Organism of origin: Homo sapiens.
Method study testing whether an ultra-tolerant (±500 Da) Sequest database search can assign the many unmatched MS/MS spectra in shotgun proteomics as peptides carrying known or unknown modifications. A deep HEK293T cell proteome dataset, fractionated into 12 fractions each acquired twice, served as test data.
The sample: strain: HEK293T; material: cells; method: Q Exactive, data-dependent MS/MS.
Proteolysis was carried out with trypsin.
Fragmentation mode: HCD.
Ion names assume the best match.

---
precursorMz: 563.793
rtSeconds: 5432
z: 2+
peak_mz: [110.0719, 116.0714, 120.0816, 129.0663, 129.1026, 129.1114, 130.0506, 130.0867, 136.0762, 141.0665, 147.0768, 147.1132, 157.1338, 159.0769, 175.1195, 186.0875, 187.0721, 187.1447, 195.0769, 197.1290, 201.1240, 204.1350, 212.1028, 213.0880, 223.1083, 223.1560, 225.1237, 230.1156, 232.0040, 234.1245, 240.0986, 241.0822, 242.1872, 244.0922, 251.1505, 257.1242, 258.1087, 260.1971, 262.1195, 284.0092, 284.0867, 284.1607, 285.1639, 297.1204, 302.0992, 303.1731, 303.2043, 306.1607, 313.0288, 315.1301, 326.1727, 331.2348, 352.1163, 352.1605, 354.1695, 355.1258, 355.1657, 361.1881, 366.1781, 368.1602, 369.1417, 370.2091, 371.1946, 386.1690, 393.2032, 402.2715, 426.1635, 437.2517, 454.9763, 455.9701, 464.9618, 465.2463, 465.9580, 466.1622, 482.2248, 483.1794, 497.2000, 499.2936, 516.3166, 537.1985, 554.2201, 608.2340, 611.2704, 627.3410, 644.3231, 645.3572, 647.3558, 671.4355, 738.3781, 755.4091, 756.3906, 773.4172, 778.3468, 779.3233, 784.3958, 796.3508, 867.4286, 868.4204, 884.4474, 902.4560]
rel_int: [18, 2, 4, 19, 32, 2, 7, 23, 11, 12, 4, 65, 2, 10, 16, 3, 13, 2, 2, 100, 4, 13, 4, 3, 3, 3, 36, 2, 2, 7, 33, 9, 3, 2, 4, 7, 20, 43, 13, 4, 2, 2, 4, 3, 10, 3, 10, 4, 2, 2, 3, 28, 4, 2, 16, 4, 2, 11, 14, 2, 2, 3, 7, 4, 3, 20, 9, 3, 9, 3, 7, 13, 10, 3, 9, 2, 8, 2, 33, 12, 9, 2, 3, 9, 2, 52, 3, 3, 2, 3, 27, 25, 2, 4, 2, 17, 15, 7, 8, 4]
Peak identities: 147.11 (y1 +K); 260.20 (y2 +L); 331.23 (y3 +A); 402.27 (y4 +A); 516.32 (y5 +N); 645.36 (y6 +E); 773.42 (y7 +Q); 902.46 (y8 +E); 225.12 (b2 +(pyro)-QL); 354.17 (b3 +E); 482.22 (b4 +Q); 611.27 (b5 +E); 796.35 (b7 +NA); 129.10 (y1-H2O); 130.09 (y1-NH3); 242.19 (y2-H2O); 499.29 (y5-NH3); 627.34 (y6-H2O); 755.41 (y7-H2O); 756.39 (y7-NH3); 884.45 (y8-H2O); 778.35 (b7-H2O); 779.32 (b7-NH3); 197.13 (a2); 326.17 (a3); 186.09 (int NA); 230.12 (int EQ-CO); 240.10 (int EQ-H2O); 244.09 (int EN); 257.12 (int NAA); 258.11 (int EQ); 297.12 (int ENA-H2O); 315.13 (int ENA); 370.21 (int NAAL); 371.19 (int LEQ); 386.17 (int ENAA)
Candidate sequences:
1. (pyro)-QLEQENAALK	0.99
Bonds covered: 8 of 9
Species: Homo sapiens
Observed mass: 1125.571 Da